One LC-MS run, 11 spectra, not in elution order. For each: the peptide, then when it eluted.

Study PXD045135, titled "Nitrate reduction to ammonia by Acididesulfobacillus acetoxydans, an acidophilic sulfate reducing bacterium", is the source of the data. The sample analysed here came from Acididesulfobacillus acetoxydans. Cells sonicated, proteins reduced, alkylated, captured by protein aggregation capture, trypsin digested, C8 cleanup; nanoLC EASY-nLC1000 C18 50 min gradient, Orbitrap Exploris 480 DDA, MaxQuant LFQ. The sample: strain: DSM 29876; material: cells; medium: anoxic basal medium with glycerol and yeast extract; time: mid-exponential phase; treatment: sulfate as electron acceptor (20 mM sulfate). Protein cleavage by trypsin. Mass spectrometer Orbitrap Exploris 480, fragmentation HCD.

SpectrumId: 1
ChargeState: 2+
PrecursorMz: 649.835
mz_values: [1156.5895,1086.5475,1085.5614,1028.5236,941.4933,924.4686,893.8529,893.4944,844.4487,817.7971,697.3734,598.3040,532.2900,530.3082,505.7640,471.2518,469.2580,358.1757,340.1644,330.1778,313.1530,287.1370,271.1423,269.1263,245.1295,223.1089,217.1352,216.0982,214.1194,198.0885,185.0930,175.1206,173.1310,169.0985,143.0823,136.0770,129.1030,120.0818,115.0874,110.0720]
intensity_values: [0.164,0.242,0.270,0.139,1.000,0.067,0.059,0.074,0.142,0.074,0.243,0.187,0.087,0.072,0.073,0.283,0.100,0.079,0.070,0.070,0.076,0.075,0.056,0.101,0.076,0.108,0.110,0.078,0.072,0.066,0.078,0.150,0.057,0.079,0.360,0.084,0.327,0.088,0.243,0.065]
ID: AAAGSPFVEFFR (prob. 0.99)
Interpreted peaks: 115.0874 is a2 | 120.0818 is imm(F) | 143.0823 is b2 | 175.1206 is y1 | 185.0930 is internal-SP | 198.0885 is internal-AGS-H2O | 214.1194 is b3 | 216.0982 is internal-AGS | 217.1352 is internal-PF-CO | 245.1295 is internal-PF | 271.1423 is b4 | 287.1370 is internal-AAGS | 313.1530 is internal-AGSP | 330.1778 is a5 | 340.1644 is b5-H2O | 358.1757 is b5 | 469.2580 is y3 | 471.2518 is y7(2+) | 505.7640 is y8-H2O(2+) | 598.3040 is y4 | 697.3734 is y5 | 844.4487 is y6 | 924.4686 is y7-NH3 | 941.4933 is y7 | 1028.5236 is y8 | 1085.5614 is y9 | 1156.5895 is y10
Retention time: 37.1 min

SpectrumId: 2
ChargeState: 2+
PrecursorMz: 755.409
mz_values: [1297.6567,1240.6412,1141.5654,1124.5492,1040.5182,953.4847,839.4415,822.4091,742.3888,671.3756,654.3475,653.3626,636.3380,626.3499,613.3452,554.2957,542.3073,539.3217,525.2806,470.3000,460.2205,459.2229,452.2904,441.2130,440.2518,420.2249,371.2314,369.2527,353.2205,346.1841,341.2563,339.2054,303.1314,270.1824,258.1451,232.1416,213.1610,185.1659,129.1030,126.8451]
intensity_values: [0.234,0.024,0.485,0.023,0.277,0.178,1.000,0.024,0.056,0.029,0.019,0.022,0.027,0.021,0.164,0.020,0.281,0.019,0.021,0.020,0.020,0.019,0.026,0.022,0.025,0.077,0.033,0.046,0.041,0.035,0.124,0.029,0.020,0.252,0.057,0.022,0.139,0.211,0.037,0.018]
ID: VIGVTSNPEAPVNGR (prob. 0.99)
Interpreted peaks: 185.1659 is a2 | 213.1610 is b2 | 232.1416 is y2 | 258.1451 is internal-GVT | 270.1824 is b3 | 303.1314 is internal-TSN | 341.2563 is a4 | 346.1841 is y3 | 369.2527 is b4 | 371.2314 is internal-IGVT | 420.2249 is y8(2+) | 452.2904 is b5-H2O | 470.3000 is b5 | 525.2806 is y5-NH3 | 539.3217 is b6-H2O | 542.3073 is y5 | 613.3452 is y6 | 653.3626 is b7-H2O | 654.3475 is b7-NH3 | 671.3756 is b7 | 742.3888 is y7 | 822.4091 is y8-NH3 | 839.4415 is y8 | 953.4847 is y9 | 1040.5182 is y10 | 1124.5492 is y11-NH3 | 1141.5654 is y11 | 1240.6412 is y12 | 1297.6567 is y13
Retention time: 16.3 min

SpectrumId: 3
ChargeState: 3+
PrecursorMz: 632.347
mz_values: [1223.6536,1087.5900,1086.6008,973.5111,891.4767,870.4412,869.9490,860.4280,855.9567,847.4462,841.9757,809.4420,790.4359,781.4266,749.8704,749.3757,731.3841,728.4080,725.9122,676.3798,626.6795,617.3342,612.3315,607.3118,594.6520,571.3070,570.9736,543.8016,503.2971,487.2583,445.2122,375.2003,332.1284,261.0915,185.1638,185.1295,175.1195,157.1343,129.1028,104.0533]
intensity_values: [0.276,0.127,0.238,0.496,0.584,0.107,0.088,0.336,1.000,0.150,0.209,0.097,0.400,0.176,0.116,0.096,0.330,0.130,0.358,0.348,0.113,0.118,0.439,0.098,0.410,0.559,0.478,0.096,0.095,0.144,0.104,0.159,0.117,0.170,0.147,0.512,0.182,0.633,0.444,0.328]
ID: LAMEVKHILENNKAER (prob. 0.99)
Interpreted peaks: 104.0533 is imm(M) | 157.1343 is a2 | 175.1195 is y1 | 185.1295 is b2 | 261.0915 is internal-ME | 332.1284 is internal-AME | 375.2003 is y3 | 445.2122 is b4 | 487.2583 is y8(2+) | 503.2971 is y4 | 543.8016 is y9(2+) | 570.9736 is y14(3+) | 571.3070 is y14(3+)+i | 594.6520 is y15(3+) | 612.3315 is y10(2+) | 617.3342 is y5 | 676.3798 is y11(2+) | 725.9122 is y12(2+) | 731.3841 is y6 | 781.4266 is y13-H2O(2+) | 790.4359 is y13(2+) | 809.4420 is b7 | 847.4462 is y14-NH3(2+) | 855.9567 is y14(2+) | 860.4280 is y7 | 891.4767 is y15(2+) | 973.5111 is y8 | 1086.6008 is y9 | 1223.6536 is y10
Retention time: 18.2 min

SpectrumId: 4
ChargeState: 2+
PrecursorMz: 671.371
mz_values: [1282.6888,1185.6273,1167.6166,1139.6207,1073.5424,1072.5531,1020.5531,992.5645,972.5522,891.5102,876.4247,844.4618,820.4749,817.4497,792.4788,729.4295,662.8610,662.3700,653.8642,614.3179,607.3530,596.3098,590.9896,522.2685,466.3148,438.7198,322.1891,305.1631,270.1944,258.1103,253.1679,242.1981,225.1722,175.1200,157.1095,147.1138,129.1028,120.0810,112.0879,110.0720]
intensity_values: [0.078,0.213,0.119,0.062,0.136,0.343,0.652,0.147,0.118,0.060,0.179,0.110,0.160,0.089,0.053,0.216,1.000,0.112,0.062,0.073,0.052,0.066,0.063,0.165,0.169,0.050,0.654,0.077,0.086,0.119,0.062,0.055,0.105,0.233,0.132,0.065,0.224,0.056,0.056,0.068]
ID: RLPVPQEAEFR (prob. 0.99)
Interpreted peaks: 112.0879 is imm(R-NH3) | 120.0810 is imm(F) | 157.1095 is y1-H2O | 175.1200 is y1 | 242.1981 is a2 | 253.1679 is b2-NH3 | 258.1103 is internal-QE | 270.1944 is b2 | 305.1631 is y2-NH3 | 322.1891 is y2 | 438.7198 is y7(2+) | 466.3148 is b4 | 522.2685 is y4 | 662.3700 is prec-H2O(2+) | 662.8610 is prec-NH3(2+) | 792.4788 is a7 | 820.4749 is b7 | 876.4247 is y7 | 891.5102 is b8 | 992.5645 is a9 | 1020.5531 is b9 | 1072.5531 is y9 | 1139.6207 is a10 | 1167.6166 is b10 | 1185.6273 is y10
Retention time: 19.8 min

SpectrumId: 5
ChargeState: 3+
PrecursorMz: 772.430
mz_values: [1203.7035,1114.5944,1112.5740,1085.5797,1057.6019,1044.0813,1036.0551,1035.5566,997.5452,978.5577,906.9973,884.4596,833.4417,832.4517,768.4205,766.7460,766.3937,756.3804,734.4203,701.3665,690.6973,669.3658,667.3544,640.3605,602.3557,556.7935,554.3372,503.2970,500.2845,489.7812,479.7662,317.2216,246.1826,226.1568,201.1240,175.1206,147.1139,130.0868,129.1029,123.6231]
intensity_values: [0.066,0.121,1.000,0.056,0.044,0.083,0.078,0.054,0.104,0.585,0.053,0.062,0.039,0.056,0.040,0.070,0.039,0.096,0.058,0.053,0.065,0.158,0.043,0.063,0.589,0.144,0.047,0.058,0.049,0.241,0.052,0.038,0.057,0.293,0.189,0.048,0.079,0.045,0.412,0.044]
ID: DIGEALRNKDPKPLQHWAVK (prob. 0.99)
Interpreted peaks: 129.1029 is y1-H2O | 130.0868 is y1-NH3 | 147.1139 is y1 | 201.1240 is a2 | 226.1568 is internal-PK | 246.1826 is y2 | 317.2216 is y3 | 489.7812 is y8(2+) | 503.2970 is y4 | 556.7935 is b10(2+) | 602.3557 is y10(2+) | 640.3605 is y5 | 669.3658 is b12(2+) | 766.7460 is prec-NH3(3+) | 768.4205 is y6 | 906.9973 is b16(2+) | 978.5577 is y8 | 997.5452 is b9 | 1035.5566 is b18(2+) | 1036.0551 is b18(2+)+i | 1044.0813 is y18(2+) | 1112.5740 is b10 | 1203.7035 is y10
Retention time: 21.5 min

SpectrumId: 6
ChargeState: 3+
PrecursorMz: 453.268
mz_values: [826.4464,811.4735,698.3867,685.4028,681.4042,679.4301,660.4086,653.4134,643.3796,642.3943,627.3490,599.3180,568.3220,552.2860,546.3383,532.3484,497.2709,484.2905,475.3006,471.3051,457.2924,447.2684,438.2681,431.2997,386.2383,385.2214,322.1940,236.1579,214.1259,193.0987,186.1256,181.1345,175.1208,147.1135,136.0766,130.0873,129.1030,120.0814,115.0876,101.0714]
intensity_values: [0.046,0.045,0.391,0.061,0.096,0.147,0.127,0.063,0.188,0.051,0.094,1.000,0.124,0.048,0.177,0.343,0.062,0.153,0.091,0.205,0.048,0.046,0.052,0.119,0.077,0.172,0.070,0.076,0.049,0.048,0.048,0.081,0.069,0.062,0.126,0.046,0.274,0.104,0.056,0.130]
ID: RIDVDVQTGKVK (prob. 0.99)
Interpreted peaks: 101.0714 is imm(Q) | 129.1030 is y1-H2O | 130.0873 is y1-NH3 | 147.1135 is y1 | 186.1256 is internal-GK | 322.1940 is y6-NH3(2+) | 385.2214 is b3 | 431.2997 is y4 | 447.2684 is prec-H2O(3+) | 484.2905 is b4 | 532.3484 is y5 | 599.3180 is b5 | 642.3943 is y6-H2O | 643.3796 is y6-NH3 | 660.4086 is y6 | 698.3867 is b6 | 826.4464 is b7
Retention time: 19.6 min

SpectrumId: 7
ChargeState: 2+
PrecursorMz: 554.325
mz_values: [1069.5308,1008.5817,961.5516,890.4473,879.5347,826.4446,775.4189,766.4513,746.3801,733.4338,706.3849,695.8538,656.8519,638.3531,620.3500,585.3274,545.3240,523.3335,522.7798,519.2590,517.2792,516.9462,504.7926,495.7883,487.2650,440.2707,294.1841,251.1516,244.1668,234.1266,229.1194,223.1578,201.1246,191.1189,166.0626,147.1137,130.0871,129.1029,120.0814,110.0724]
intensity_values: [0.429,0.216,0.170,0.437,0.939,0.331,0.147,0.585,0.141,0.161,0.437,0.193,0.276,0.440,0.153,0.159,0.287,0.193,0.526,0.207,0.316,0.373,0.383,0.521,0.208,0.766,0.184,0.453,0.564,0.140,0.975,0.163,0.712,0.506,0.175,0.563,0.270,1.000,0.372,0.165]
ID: VELKDKTFK (prob. 0.99)
Interpreted peaks: 120.0814 is imm(F) | 129.1029 is y1-H2O | 130.0871 is y1-NH3 | 147.1137 is y1 | 201.1246 is a2 | 229.1194 is b2 | 294.1841 is y2 | 440.2707 is y7(2+) | 495.7883 is y8-H2O(2+) | 504.7926 is y8(2+) | 545.3240 is prec-H2O(2+) | 585.3274 is b5 | 620.3500 is y5-H2O | 638.3531 is y5 | 766.4513 is y6 | 879.5347 is y7 | 1008.5817 is y8
Retention time: 7.8 min

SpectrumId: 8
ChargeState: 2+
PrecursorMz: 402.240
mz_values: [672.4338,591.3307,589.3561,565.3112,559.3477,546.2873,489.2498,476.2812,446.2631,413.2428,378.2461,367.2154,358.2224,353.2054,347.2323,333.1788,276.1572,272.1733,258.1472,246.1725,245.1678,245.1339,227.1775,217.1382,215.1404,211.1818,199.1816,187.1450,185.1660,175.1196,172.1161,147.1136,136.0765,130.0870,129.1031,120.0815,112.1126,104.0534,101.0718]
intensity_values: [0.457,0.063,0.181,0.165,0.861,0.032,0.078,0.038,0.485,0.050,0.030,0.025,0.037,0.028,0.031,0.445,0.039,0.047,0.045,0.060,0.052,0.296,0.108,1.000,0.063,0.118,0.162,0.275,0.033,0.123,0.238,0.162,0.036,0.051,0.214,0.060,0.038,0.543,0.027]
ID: MLIIGEK (prob. 0.99)
Interpreted peaks: 104.0534 is imm(M) | 129.1031 is y1-H2O | 130.0870 is y1-NH3 | 147.1136 is y1 | 199.1816 is internal-LI-CO | 217.1382 is a2 | 227.1775 is internal-LI | 245.1339 is b2 | 258.1472 is y2-H2O | 276.1572 is y2 | 333.1788 is y3 | 358.2224 is b3 | 413.2428 is internal-IIGE | 446.2631 is y4 | 559.3477 is y5 | 672.4338 is y6
Retention time: 19.7 min

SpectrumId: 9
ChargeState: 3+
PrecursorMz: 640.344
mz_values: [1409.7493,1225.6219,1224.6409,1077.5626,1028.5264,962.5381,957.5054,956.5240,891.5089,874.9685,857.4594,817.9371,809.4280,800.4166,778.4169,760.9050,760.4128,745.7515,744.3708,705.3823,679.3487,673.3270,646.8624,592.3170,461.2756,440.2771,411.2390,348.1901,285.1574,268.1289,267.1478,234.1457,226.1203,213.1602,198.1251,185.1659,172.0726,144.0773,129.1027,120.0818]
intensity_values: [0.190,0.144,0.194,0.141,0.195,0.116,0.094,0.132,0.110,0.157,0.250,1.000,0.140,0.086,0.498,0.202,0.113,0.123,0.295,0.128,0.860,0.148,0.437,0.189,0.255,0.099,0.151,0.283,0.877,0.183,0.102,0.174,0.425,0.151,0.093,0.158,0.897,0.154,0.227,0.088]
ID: NGLPQGKFDALVSMLNSK (prob. 0.99)
Interpreted peaks: 120.0818 is imm(F) | 129.1027 is y1-H2O | 144.0773 is a2 | 172.0726 is b2 | 185.1659 is internal-LV-CO | 198.1251 is internal-PQ-CO | 213.1602 is internal-LV | 226.1203 is internal-PQ | 234.1457 is y2 | 267.1478 is b3-H2O | 268.1289 is b3-NH3 | 285.1574 is b3 | 348.1901 is y3 | 411.2390 is internal-PQGK | 461.2756 is y4 | 592.3170 is y5 | 679.3487 is y6 | 705.3823 is y13(2+) | 760.4128 is y7-H2O | 760.9050 is y14-NH3(2+) | 778.4169 is y7 | 809.4280 is y15-NH3(2+) | 817.9371 is y15(2+) | 891.5089 is y8 | 962.5381 is y9 | 1028.5264 is b10 | 1077.5626 is y10 | 1224.6409 is y11 | 1409.7493 is y13
Retention time: 35.2 min

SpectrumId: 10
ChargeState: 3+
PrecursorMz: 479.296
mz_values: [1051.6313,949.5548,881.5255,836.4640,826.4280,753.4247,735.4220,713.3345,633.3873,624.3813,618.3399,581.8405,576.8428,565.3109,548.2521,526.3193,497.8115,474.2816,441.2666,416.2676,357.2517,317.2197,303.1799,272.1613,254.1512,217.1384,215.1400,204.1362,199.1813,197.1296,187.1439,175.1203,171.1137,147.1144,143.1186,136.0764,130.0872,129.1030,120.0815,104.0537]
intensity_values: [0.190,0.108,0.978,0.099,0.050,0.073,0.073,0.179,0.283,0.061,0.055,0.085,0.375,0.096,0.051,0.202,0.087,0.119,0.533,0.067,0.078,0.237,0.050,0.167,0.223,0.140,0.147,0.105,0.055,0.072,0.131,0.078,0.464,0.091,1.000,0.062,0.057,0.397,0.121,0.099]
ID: AVLTGLPVRPDIGK (prob. 0.99)
Interpreted peaks: 129.1030 is y1-H2O | 130.0872 is y1-NH3 | 143.1186 is a2 | 147.1144 is y1 | 171.1137 is b2 | 187.1439 is internal-LT-CO | 197.1296 is internal-PV | 204.1362 is y2 | 215.1400 is internal-LT | 254.1512 is internal-LTG-H2O | 272.1613 is internal-LTG | 317.2197 is y3 | 441.2666 is y8(2+) | 497.8115 is y9(2+) | 526.3193 is y10(2+) | 565.3109 is internal-PVRPD | 576.8428 is y11(2+) | 624.3813 is y12-H2O(2+) | 633.3873 is y12(2+) | 881.5255 is y8 | 1051.6313 is y10
Retention time: 23.9 min

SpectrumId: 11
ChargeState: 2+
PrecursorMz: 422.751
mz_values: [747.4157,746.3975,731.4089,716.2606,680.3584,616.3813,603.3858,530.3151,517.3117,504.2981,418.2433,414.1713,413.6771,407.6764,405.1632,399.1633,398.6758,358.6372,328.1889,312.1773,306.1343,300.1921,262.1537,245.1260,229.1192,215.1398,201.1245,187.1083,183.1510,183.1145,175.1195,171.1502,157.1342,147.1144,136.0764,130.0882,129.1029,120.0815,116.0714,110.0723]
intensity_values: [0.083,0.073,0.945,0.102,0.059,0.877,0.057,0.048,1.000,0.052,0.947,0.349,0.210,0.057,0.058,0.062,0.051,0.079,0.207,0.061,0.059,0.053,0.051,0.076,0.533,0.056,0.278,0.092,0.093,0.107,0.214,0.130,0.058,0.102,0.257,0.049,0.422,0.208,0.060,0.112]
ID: IDVVGVSR (prob. 0.99)
Interpreted peaks: 175.1195 is y1 | 187.1083 is internal-VS | 201.1245 is a2 | 229.1192 is b2 | 245.1260 is y2-NH3 | 262.1537 is y2 | 300.1921 is a3 | 328.1889 is b3 | 418.2433 is y4 | 517.3117 is y5 | 616.3813 is y6 | 731.4089 is y7
Retention time: 14.9 min